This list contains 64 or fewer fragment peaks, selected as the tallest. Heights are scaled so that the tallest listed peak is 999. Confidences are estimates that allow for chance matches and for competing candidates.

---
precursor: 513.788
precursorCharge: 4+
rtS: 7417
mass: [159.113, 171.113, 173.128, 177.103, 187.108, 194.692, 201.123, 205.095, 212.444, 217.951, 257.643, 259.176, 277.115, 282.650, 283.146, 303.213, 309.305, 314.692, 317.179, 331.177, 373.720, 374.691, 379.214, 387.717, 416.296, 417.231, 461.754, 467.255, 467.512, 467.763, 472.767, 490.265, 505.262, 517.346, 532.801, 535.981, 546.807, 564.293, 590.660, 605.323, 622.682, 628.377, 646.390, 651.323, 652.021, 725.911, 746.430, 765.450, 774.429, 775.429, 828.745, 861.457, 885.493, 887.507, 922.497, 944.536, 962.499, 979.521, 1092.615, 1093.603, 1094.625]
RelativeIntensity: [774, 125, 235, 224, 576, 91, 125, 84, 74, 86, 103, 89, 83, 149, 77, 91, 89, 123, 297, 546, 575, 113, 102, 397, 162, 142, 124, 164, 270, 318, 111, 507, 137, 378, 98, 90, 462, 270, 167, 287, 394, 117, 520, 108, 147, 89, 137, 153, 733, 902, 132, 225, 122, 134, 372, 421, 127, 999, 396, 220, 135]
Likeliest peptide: VSPYRFPIIGFEETIRK
Chance of being right: 99%
PTMs: none
Elemental formula: C97H150N24O25
Species: Aquifex aeolicus
Observed mass: 2051.123 Da
Order not shown by the fragments: V1-S2, P3-Y4, R5-I8, R16-K17
Peak assignments: 303.213 = y2 | 416.296 = y3 | 517.346 = y4 | 259.176 = y4^2+ | 646.390 = y5 | 775.429 = y6 | 922.497 = y7 | 461.754 = y7^2+ | 979.521 = y8 | 490.265 = y8^2+ | 1092.615 = y9 | 546.807 = y9^2+ | 535.981 = y13^3+ | 622.682 = y15^3+ | 187.108 = b2 | 628.377 = y5-18 | 314.692 = y5-18^2+ | 379.214 = y6-18^2+ | 962.499 = y8-17 | 159.113 = a2 | 171.113 = int(IG) | 177.103 = int(GF-28) | 205.095 = int(GF) | 564.293 = int(PYRF) | 774.429 = int(PYRFPI)

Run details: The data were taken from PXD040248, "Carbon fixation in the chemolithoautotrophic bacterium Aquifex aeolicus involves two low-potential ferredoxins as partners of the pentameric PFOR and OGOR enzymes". The sample material stems from Aquifex aeolicus. Recorded for this sample: strain: VF5; material: cells; medium: SME mineral medium with H2/CO2 and thiosulfate; time: late exponential phase; extract: soluble fraction. Digest: trypsin. The instrument in this experiment was Q Exactive; ions were fragmented by HCD.